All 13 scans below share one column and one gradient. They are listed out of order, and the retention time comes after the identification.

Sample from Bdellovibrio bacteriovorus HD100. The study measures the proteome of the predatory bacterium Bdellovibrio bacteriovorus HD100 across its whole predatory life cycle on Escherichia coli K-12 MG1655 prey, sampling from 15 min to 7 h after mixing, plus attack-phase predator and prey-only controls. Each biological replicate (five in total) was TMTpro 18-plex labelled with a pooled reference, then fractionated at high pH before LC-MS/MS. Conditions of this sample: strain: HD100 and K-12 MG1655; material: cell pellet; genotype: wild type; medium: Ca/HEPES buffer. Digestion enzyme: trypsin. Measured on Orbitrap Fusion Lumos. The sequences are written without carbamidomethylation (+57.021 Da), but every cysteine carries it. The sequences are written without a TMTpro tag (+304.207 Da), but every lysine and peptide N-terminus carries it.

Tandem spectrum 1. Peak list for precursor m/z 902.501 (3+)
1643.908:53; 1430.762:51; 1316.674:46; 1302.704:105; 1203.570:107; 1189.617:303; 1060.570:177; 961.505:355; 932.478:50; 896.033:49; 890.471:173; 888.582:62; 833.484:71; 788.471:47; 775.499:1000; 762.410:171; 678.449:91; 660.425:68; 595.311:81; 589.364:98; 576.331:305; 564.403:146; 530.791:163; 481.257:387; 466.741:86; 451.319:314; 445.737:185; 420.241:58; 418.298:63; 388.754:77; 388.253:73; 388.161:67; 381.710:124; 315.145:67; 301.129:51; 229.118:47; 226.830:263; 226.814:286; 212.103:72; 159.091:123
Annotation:
  775.499 y4
  961.505 b6
  451.319 y1
  576.331 b3
  1189.617 b8
  1060.570 b7
  890.471 b5
  762.410 b4
  564.403 y2
  159.091 W immonium
  1302.704 b9
  678.449 y3
  388.253 y4 2+
  212.103 int. PN
  388.161 int. SWN
  315.145 int. WQ
  888.582 y5
  420.241 b1
  1430.762 b10
  301.129 int. WN
  229.118 int. VE
Plausible peptides:
  DGVWQAVEIQSWNIPNIK (prob. 99%)
RT (min): 89.0

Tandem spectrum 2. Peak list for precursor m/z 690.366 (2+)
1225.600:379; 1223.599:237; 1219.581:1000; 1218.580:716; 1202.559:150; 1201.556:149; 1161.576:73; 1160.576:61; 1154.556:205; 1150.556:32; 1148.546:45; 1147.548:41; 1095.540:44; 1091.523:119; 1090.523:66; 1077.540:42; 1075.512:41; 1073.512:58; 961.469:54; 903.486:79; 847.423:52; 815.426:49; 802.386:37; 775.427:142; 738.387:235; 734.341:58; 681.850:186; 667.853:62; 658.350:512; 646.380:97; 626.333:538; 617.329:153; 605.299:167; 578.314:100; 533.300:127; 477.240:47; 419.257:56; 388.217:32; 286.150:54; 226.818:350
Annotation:
  681.850 precursor-NH3 2+
  605.299 y5
  617.329 b8 2+
  775.427 b4
  533.300 b2
  646.380 b3
  903.486 b5
  734.341 y6
  419.257 b1
  286.150 y2-NH3
  961.469 y8
  847.423 y7
  477.240 y4
  1077.540 b7
Plausible peptides:
  NNIEQSSRQ (prob. 99%)
RT (min): 26.4

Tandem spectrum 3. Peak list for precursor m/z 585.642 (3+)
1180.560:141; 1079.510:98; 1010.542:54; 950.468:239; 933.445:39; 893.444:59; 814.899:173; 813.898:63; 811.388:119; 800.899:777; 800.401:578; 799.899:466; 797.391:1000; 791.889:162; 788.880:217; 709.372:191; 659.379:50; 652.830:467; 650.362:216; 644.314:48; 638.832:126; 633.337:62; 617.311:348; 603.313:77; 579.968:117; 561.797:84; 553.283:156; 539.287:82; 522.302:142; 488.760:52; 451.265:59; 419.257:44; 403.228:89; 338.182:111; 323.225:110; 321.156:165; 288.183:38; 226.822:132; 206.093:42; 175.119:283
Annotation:
  652.830 b9 2+
  617.311 b8 2+
  175.119 y1
  950.468 y8
  650.362 y5
  709.372 b10 2+
  321.156 y2-NH3
  553.283 b7 2+
  522.302 y4
  1180.560 y10
  579.968 precursor-NH3 3+
  338.182 y2
  1079.510 y9
  403.228 b4 2+
  633.337 y5-NH3
  451.265 y3
  893.444 y7
  488.760 b6 2+
  659.379 b3-NH3
  644.314 b9-NH3 2+
  419.257 b1
  933.445 y8-NH3
  288.183 b2 2+
Plausible peptides:
  NRTEGNEQAIYR (prob. 99%)
RT (min): 31.2

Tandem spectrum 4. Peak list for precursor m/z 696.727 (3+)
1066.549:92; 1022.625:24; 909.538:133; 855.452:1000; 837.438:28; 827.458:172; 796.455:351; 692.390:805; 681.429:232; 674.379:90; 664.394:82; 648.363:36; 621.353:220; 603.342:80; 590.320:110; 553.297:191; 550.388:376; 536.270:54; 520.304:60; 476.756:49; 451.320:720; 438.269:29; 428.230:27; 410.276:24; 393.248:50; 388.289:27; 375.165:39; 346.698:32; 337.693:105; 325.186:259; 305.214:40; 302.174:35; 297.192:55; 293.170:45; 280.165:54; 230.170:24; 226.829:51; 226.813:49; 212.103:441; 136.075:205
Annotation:
  855.452 b6
  692.390 b5
  451.320 y1
  212.103 int. PN
  550.388 y2
  796.455 y4
  325.186 int. PNL
  681.429 y3
  621.353 b4
  136.075 Y immonium
  553.297 int. PNLLD
  827.458 a6
  909.538 y5
  1066.549 b8
  674.379 b5-H2O
  664.394 a5
  603.342 b4-H2O
  520.304 b3
  305.214 intact tag
  375.165 int. YPN
  438.269 int. PNLL
  837.438 b6-H2O
  1022.625 y6
Plausible peptides:
  GGTTAYPNLLDMVK (prob. 99%)
RT (min): 85.7

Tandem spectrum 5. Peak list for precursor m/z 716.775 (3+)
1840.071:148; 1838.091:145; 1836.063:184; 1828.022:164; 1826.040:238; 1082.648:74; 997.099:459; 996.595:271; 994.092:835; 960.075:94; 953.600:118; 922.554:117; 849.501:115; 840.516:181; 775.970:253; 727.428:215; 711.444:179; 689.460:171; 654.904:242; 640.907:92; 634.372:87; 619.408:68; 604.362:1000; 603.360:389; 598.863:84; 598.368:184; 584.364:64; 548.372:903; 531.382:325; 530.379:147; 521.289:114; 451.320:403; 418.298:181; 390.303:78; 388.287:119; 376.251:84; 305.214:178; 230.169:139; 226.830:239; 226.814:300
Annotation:
  451.320 y1
  775.970 b8 2+
  654.904 b6 2+
  727.428 y3
  598.368 b5 2+
  840.516 y4
  711.444 b7 2+
  305.214 intact tag
  953.600 y5
  849.501 b9 2+
  521.289 b2
  634.372 b3
  1082.648 y6
Plausible peptides:
  SEIKELLEFK (prob. 99%)
RT (min): 84.8

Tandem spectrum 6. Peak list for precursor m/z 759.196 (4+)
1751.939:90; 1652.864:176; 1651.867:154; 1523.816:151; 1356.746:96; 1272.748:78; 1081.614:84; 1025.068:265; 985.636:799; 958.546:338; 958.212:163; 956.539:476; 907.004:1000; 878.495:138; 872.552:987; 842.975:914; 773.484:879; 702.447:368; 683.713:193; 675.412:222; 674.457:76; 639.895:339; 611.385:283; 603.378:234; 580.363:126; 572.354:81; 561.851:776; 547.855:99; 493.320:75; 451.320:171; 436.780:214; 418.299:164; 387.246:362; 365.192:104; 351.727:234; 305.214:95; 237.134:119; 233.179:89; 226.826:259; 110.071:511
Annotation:
  907.004 y11 2+
  872.552 b7
  842.975 y9 2+
  773.484 b6
  985.636 b8
  561.851 b9 2+
  110.071 H immonium
  956.539 y12 2+
  702.447 b5
  639.895 b11 2+
  611.385 b10 2+
  1025.068 y13 2+
  603.378 b4
  675.412 b12 2+
  683.713 y13 3+
  451.320 y1
  418.299 b1
  878.495 y10 2+
  580.363 y2
  237.134 int. HV
  365.192 int. HVGA
  305.214 intact tag
  1081.614 y14 2+
  572.354 y4 2+
  1272.748 y5
Plausible peptides:
  LAGGVAVIHVGAPSEVEMKEK (prob. 99%)
RT (min): 71.5

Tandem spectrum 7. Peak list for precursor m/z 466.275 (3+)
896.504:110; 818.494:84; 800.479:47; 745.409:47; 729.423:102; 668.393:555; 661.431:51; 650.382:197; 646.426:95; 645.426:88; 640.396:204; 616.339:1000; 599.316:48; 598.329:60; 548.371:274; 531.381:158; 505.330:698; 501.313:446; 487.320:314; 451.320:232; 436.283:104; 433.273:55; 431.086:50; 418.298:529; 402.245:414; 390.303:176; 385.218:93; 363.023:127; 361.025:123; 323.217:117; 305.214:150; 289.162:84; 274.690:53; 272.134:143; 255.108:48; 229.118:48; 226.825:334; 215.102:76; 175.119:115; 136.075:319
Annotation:
  616.339 y5
  505.330 b2
  668.393 b3
  418.298 b1
  501.313 y4
  402.245 y3
  136.075 Y immonium
  487.320 b2-H2O
  640.396 a3
  650.382 b3-H2O
  390.303 a1
  305.214 intact tag
  272.134 y2-NH3
  175.119 y1
  896.504 b5
  729.423 y6
  385.218 y3-NH3
  289.162 y2
  215.102 int. DV
  598.329 y5-H2O
  599.316 y5-NH3
  229.118 int. ID
Plausible peptides:
  ISYIDVLNR (prob. 99%)
RT (min): 76.6

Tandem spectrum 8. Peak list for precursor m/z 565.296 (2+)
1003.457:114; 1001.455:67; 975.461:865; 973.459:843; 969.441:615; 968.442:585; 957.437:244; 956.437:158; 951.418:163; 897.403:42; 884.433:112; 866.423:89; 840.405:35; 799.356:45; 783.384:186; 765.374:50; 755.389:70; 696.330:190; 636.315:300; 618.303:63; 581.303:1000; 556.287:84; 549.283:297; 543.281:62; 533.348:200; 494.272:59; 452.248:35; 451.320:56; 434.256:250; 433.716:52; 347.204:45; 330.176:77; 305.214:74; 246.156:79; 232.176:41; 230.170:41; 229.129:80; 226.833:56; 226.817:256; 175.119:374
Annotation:
  581.303 y5
  175.119 y1
  636.315 b3
  549.283 b2
  434.256 b1
  696.330 y6
  783.384 b4
  884.433 b5
  866.423 b5-H2O
  556.287 precursor-H2O 2+
  229.129 y2-NH3
  246.156 y2
  330.176 y3-NH3
  305.214 intact tag
  755.389 a4
  618.303 b3-H2O
  494.272 y4
  765.374 b4-H2O
  347.204 y3
Plausible peptides:
  EDSFTAR (prob. 99%)
RT (min): 39.0

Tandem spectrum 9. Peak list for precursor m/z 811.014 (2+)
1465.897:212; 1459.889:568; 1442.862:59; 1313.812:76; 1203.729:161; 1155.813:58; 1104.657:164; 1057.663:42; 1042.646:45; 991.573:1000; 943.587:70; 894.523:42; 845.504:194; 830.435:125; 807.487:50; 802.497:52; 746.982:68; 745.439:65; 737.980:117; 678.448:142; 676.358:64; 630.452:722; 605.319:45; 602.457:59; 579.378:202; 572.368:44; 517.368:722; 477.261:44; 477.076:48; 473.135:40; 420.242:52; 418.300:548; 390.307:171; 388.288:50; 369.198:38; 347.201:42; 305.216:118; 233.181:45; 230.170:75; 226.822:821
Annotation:
  991.573 y6
  517.368 b2
  630.452 b3
  418.300 b1
  579.378 y2
  845.504 int. PSEVK
  390.307 a1
  1104.657 y7
  1203.729 y8
  678.448 y3
  305.216 intact tag
  737.980 b8 2+
  943.587 b6
  602.457 a3
  802.497 precursor-NH3 2+
  807.487 y4
  1042.646 b7
  894.523 y5
Plausible peptides:
  IVIPSEVKQ (prob. 99%)
RT (min): 69.0

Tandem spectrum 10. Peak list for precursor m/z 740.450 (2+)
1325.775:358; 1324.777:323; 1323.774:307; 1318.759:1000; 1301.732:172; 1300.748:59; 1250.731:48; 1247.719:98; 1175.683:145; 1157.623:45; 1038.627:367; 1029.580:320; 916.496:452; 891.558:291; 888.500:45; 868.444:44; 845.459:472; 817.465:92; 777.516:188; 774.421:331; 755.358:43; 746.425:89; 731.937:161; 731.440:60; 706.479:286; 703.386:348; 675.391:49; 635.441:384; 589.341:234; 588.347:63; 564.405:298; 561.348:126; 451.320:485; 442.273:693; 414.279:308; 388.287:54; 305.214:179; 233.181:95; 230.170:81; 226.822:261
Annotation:
  442.273 b1
  451.320 y1
  845.459 b5
  916.496 b6
  635.441 y3
  1038.627 y7
  703.386 b3
  774.421 b4
  1029.580 b7
  414.279 a1
  564.405 y2
  891.558 y6
  706.479 y4
  589.341 b2
  777.516 y5
  305.214 intact tag
  731.937 precursor-NH3 2+
  561.348 a2
  817.465 a5
  746.425 a4
  731.440 precursor-H2O 2+
  675.391 a3
  888.500 a6
Plausible peptides:
  HFNAAALK (prob. 99%)
RT (min): 53.4

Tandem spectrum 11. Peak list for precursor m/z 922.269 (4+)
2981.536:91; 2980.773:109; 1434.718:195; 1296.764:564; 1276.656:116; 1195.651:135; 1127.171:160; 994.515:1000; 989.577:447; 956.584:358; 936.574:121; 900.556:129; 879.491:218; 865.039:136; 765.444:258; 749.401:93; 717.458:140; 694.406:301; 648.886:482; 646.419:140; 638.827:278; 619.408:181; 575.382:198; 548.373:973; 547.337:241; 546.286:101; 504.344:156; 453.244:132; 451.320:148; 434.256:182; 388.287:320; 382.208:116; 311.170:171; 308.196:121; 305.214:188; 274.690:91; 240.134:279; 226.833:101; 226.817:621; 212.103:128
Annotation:
  994.515 b6
  548.373 y2
  1296.764 y10
  648.886 y10 2+
  989.577 y7
  694.406 b3
  240.134 int. PAA
  765.444 b4
  547.337 b2
  879.491 b5
  575.382 int. AAK
  1434.718 b11
  305.214 intact tag
  434.256 b1
  619.408 y3
  311.170 int. PAAA
  504.344 int. AK
  451.320 y1
  646.419 int. AAAK
  865.039 y11 2+
  1195.651 b19 2+
  453.244 int. PAAAAA
  900.556 y12 2+
  212.103 int. PN
  308.196 int. PPI
  382.208 int. PAAAA
  1276.656 b9
  274.690 y2 2+
Plausible peptides:
  EIFANDPNAGTPAAAAAAKPPIPAAMAPK (prob. 99%)
RT (min): 78.0

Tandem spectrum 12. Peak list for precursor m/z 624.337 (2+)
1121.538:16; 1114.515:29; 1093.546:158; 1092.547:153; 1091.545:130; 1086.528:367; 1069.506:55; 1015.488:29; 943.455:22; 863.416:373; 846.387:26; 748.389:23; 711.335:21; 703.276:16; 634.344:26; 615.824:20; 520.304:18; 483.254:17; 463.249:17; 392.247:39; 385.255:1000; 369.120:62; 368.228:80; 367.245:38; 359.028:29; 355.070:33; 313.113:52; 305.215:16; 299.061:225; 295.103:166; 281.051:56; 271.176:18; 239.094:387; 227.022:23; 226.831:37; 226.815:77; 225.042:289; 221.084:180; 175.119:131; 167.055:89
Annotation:
  385.255 y3
  863.416 b5
  175.119 y1
  368.228 y3-NH3
  392.247 b1
  367.245 y3-H2O
  846.387 b5-NH3
  634.344 b3
  748.389 b4
  711.335 y6-NH3
  615.824 precursor-NH3 2+
  271.176 y2-NH3
  520.304 b2
  483.254 y4-NH3
  305.215 intact tag
Plausible peptides:
  SQNNDPIR (prob. 99%)
RT (min): 31.0

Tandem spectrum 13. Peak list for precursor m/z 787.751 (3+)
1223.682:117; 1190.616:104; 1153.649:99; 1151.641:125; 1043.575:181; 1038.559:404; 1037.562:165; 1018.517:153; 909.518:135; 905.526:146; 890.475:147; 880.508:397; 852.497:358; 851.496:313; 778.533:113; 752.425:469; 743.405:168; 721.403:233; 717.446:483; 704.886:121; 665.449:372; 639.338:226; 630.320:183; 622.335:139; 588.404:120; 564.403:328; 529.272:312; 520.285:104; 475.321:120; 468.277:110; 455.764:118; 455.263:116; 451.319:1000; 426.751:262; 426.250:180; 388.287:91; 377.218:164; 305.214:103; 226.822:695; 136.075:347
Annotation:
  717.446 b4
  880.508 b5
  136.075 Y immonium
  529.272 y4
  630.320 y5
  1043.575 b6
  743.405 y6
  890.475 y7
  475.321 b2
  588.404 b3
  1190.616 y10
  305.214 intact tag
Plausible peptides:
  GLLEYYQTAQFLTPEQR (prob. 99%)
Further peaks fit a co-eluting peptide: YGNLVGELAQGSSLTIK/3 at m/z 786.79, with y1 451.319, y2 564.403, b3 639.338, y3 665.449, b4 752.425, y4 778.533, b5 851.496, b7 1037.562
RT (min): 85.5